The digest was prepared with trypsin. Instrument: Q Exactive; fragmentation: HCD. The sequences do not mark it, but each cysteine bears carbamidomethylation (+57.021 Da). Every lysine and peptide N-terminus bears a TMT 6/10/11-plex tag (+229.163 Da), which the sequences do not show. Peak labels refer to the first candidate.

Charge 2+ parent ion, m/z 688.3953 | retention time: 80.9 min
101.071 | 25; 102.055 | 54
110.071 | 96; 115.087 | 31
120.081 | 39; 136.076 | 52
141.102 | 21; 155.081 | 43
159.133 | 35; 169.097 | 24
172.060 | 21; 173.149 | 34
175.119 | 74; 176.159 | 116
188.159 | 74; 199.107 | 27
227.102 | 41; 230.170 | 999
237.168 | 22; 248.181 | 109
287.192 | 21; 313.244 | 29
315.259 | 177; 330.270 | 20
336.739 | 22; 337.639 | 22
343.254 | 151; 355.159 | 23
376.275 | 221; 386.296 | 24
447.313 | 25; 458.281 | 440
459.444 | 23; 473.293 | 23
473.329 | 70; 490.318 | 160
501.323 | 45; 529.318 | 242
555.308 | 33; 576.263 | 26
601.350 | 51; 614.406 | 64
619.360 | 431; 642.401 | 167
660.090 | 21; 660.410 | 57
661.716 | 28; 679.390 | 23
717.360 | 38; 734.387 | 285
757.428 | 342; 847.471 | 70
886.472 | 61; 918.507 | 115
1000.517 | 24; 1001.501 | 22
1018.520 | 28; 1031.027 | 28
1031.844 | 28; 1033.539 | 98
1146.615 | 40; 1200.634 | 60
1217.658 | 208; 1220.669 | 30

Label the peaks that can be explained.
376.275 -> y1 +K, 490.318 -> y2 +N, 619.360 -> y3 +E, 734.387 -> y4 +N[+0.9840], 847.471 -> y5 +L, 918.507 -> y6 +A, 1033.539 -> y7 +D, 343.254 -> b1 +I, 458.281 -> b2 +D, 529.318 -> b3 +A, 642.401 -> b4 +L, 757.428 -> b5 +N[+0.9840], 886.472 -> b6 +E, 1000.517 -> b7 +N, 473.293 -> y2-NH3, 601.350 -> y3-H2O, 717.360 -> y4-NH3, 315.259 -> a1, 501.323 -> a3, 614.406 -> a4, 679.390 -> p-H2O^2, 102.055 -> imm(E), 230.170 -> tag ion

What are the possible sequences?
IDALN[+0.9840]ENK (confident)

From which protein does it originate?
Beta-lactoglobulin (LGB, P02754, Bos taurus), residues 100 to 107.

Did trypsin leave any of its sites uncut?
None present.

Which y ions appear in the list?
y1, y2, y3, y4, y5, y6 and y7.

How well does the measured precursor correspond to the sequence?
We calculate m/z 688.3953, so the error is 0.0 ppm.